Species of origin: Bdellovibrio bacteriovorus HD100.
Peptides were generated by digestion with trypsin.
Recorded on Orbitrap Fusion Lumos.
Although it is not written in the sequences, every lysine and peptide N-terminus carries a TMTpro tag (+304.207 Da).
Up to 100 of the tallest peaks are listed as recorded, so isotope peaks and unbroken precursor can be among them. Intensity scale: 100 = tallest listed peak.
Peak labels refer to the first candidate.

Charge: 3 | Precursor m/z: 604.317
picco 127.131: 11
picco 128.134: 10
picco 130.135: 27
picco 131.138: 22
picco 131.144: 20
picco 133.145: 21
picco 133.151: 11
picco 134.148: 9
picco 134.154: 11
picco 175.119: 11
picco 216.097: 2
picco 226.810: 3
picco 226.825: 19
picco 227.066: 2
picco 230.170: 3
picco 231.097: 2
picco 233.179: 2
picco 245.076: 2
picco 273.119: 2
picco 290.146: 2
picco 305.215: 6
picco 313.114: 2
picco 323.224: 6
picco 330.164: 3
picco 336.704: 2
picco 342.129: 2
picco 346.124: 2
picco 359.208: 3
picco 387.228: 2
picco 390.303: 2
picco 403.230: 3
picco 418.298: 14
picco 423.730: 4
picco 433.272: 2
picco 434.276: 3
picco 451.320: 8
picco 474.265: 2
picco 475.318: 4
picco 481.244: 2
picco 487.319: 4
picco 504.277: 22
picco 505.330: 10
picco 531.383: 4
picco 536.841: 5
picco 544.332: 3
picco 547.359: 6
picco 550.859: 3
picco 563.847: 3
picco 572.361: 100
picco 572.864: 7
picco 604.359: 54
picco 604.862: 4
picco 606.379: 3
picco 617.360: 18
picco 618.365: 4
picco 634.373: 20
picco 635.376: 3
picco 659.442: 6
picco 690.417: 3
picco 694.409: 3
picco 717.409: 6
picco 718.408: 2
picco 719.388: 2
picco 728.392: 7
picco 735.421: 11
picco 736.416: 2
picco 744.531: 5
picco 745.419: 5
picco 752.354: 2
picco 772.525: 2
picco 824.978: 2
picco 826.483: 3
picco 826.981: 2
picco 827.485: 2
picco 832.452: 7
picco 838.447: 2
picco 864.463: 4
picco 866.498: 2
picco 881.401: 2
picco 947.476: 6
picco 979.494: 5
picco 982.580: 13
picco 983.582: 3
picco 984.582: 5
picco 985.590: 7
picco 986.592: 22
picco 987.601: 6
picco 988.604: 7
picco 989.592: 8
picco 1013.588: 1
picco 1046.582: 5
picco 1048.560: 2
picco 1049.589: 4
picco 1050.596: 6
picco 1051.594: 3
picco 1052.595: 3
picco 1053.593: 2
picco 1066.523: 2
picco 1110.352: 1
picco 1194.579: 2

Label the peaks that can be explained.
y1 = 175.119, y2 = 290.146, y3 = 403.230, y4 = 504.277, y5 = 617.360, y6 = 745.419, y7 = 832.452, y8 = 947.476, b1 = 418.298, b2 = 505.330, b3 = 634.373, b4 = 735.421, b5 = 864.463, b6 = 979.494, b7 = 1066.523, b8 = 1194.579, y2-NH3 = 273.119, y6-NH3 = 728.392, b2-H2O = 487.319, b4-H2O = 717.409, a1 = 390.303, a3 = 606.379, int. TLD = 330.164, int. TED = 346.124, intact tag = 305.215, reporter ion = 127.131, reporter ion = 128.134, reporter ion = 130.135, reporter ion = 131.138, reporter ion = 131.144, reporter ion = 133.145, reporter ion = 133.151, reporter ion = 134.148, reporter ion = 134.154, y5 13C = 618.365, b3 13C = 635.376, b4-H2O 13C = 718.408

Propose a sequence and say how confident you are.
1. LSETEDSQITLDR, probability 0.99

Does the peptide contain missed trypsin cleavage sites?
No missed sites.